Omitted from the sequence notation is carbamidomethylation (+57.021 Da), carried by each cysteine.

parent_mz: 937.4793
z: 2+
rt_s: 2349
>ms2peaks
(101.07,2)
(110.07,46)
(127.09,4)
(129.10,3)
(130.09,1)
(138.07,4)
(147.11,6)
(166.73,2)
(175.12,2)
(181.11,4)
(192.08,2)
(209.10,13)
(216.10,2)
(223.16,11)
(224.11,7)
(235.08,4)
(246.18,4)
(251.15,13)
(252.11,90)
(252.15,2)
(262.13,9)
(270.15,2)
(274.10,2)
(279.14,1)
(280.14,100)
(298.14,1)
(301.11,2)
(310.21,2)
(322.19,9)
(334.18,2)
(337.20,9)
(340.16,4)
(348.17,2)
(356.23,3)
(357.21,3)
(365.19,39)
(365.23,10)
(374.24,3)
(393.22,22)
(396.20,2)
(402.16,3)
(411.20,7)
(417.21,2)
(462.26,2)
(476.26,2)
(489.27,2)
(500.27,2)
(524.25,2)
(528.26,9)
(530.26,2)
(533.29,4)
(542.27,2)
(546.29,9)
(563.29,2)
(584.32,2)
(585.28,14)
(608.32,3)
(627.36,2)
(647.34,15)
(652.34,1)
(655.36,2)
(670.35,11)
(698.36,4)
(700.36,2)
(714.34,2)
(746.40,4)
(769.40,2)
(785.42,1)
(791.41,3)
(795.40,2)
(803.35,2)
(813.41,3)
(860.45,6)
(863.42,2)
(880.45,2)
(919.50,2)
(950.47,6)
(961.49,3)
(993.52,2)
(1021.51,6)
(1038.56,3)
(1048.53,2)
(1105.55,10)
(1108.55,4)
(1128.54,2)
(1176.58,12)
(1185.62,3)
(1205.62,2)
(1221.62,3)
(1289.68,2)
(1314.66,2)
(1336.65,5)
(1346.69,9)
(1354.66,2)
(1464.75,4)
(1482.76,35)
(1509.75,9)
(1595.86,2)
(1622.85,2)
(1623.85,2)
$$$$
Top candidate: (+43.01)-AHLYGIAGSTNVTGDQVK [near certain]
Mods: carbamylation on the N-terminus | Mass error: +5.9 ppm | Matched intensity: 52% | Source protein: Fructose-1,6-bisphosphatase 1 (FBP1, P09467) | Protein's organism: Homo sapiens | Measured neutral mass: 1872.944 Da | Residues the ladder does not order: none
Fragment annotation:
ion	m/z
b_2	252.11
imm(H)	110.07
b_3	365.19
y_6	647.34
b_5	585.28
int HL	251.15
y_12	1176.58
int HL-CO	223.16
y_11	1105.55
b_4	528.26
y_5	546.29
y_14	1346.69
a_3	337.20
y_15	1509.75
a_2	224.11
y_1	147.11
y_8	860.45
b_6	698.36
y_7	746.40
y_2	246.18
y_3	374.24
y_3-NH3	357.21
y_1-H2O	129.10
int TGDQ	402.16
y_9	961.49
y_3-H2O	356.23
y_4	489.27
y_16 isotope	1623.85
b_7	769.40
y_13	1289.68
int LYG	334.18
y_16	1622.85
y_10	1048.53
y_17++	880.45
int TGD	274.10
b_11	1128.54
int TN	216.10
int GDQ	301.11
imm(Q)	101.07
y_1-NH3	130.09

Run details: The sample is from Homo sapiens. The sample: clinical group: histologically normal; time: adult; material: lung; extract: basic reversed-phase peptide fractionation; method: basic reversed-phase fractionation, LTQ Orbitrap Velos; fraction: 12. Ion dissociation was performed by HCD.